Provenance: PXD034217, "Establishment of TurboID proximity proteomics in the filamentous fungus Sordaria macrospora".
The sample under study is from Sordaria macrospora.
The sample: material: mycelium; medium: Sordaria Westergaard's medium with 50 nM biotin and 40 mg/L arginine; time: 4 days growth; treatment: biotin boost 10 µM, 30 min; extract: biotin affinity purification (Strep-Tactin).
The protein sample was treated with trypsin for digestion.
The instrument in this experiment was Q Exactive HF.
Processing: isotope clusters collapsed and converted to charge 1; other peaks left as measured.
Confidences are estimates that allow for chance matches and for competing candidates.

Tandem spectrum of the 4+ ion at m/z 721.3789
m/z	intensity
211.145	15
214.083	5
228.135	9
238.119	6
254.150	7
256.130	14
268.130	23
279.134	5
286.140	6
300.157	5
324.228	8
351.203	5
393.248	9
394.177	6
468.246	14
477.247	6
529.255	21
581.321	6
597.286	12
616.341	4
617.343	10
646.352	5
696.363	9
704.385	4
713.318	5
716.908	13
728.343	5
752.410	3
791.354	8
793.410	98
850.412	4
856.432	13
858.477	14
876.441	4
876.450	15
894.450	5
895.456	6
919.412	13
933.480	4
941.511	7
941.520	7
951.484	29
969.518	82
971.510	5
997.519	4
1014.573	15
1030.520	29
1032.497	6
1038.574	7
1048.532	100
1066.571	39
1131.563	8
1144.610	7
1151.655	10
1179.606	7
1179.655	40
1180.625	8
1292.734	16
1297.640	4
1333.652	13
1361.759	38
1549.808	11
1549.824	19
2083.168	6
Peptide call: KLGHSEFGLPILS[Formyl]AAPSTPGTPVESSFK [0.90]
Modifications: formylation on S13 | Calculated mass: 2881.4862 Da | Precursor error: +0.1 ppm | Protein: Biotin carboxylase (SMACR_09567, A0A8S8ZG96) | Species: Sordaria macrospora | Measured neutral mass: 2881.486 Da
Labelled peaks:
211.145	15	int(LP)
214.083	5	n/a
228.135	9	n/a
238.119	6	int(APS-H2O)
254.150	7	n/a
256.130	14	int(APS)
268.130	23	int(PST-H2O)
279.134	5	n/a
286.140	6	int(PST)
300.157	5	int(LS[Formyl]A)
324.228	8	int(LPI)
351.203	5	n/a
393.248	9	n/a
394.177	6	n/a
468.246	14	y4
477.247	6	n/a
529.255	21	n/a
581.321	6	b11-H2O++
597.286	12	y5
616.341	4	n/a
617.343	10	n/a
646.352	5	n/a
696.363	9	y6
704.385	4	b13++
713.318	5	n/a
716.908	13	n/a
728.343	5	n/a
752.410	3	n/a
791.354	8	n/a
793.410	98	y7
850.412	4	n/a
856.432	13	b8
858.477	14	n/a
876.441	4	n/a
876.450	15	y8-H2O
894.450	5	y8
895.456	6	y8 M+1
919.412	13	n/a
933.480	4	y9-H2O
941.511	7	n/a
941.520	7	a9
951.484	29	y9
969.518	82	b9
971.510	5	n/a
997.519	4	n/a
1014.573	15	n/a
1030.520	29	y10-H2O
1032.497	6	n/a
1038.574	7	a10
1048.532	100	y10
1066.571	39	b10
1131.563	8	y11-H2O
1144.610	7	n/a
1151.655	10	a11
1179.606	7	n/a
1179.655	40	b11
1180.625	8	n/a
1292.734	16	b12
1297.640	4	n/a
1333.652	13	y13
1361.759	38	n/a
1549.808	11	n/a
1549.824	19	b15
2083.168	6	n/a